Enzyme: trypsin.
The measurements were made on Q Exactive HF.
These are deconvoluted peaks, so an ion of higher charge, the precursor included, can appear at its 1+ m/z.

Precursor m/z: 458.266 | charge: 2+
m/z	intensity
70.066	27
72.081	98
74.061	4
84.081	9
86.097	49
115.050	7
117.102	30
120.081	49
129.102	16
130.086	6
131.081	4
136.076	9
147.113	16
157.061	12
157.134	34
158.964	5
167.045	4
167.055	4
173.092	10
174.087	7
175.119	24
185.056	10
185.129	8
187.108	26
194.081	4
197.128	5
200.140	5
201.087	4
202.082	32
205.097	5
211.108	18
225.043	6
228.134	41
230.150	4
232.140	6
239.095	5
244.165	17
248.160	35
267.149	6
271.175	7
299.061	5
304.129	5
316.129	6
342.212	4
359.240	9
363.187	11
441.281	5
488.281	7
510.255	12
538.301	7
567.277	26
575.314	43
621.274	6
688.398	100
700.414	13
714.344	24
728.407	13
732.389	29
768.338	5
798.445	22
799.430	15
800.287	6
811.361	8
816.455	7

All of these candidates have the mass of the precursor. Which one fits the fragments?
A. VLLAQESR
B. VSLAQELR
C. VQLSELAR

Final answer: C, VQLSELAR. The number of matched b and y ions is 2 for A, 3 for B and 7 for C.

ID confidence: secure, 99%
Explained peaks: 72.081: imm(V); 86.097: imm(L/I); 157.134: internal-LA-CO; 175.119: y1; 185.129: internal-LA; 200.140: a2; 211.108: b2-NH3; 228.134: b2; 342.212: y3-NH3; 359.240: y3; 488.281: y4; 575.314: y5; 688.398: y6; 798.445: y7-H2O; 799.430: y7-NH3; 816.455: y7